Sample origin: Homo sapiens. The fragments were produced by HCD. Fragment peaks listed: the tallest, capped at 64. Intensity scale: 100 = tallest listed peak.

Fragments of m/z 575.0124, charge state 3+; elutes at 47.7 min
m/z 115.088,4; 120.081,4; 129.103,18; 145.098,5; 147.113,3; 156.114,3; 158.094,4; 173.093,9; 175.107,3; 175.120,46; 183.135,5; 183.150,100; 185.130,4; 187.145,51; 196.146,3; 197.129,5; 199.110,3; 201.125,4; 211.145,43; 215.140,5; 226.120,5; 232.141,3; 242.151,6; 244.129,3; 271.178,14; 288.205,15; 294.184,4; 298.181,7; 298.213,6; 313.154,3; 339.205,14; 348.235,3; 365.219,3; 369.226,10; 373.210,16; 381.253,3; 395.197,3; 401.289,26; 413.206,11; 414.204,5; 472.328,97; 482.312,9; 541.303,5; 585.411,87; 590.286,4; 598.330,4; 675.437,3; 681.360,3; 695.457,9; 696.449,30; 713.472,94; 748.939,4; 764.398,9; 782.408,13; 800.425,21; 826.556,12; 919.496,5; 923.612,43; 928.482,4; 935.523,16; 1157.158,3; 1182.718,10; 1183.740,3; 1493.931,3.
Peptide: PLSDKGTTPLQLAIIR
Estimated confidence: 0.99
Alternatives: none found
Molecular formula: C77H135N21O23 | Theoretical neutral mass: 1722.0040 Da | Precursor error: +6.6 ppm | Bond coverage: 12 of 15 | Protein match: Ankyrin repeat and SOCS box protein 7 (ASB7, Q9H672) | Organism: Homo sapiens | Residues whose order the peaks leave open: P1-L2, G6-T8
Peak labels: 175.120 = y1, 288.205 = y2, 401.289 = y3, 472.328 = y4, 585.411 = y5, 713.472 = y6, 826.556 = y7, 923.612 = y8, 1182.718 = y11, 211.145 = b2, 298.181 = b3, 413.206 = b4, 541.303 = b5, 800.425 = b8, 158.094 = y1-NH3, 271.178 = y2-NH3, 696.449 = y6-NH3, 395.197 = b4-H2O, 681.360 = b7-H2O, 782.408 = b8-H2O, 183.150 = a2, 185.130 = int. LA, 199.110 = int. TP, 201.125 = int. LS, 242.151 = int. LQ, 244.129 = int. DK, 298.213 = int. LAI, 339.205 = int. PLQ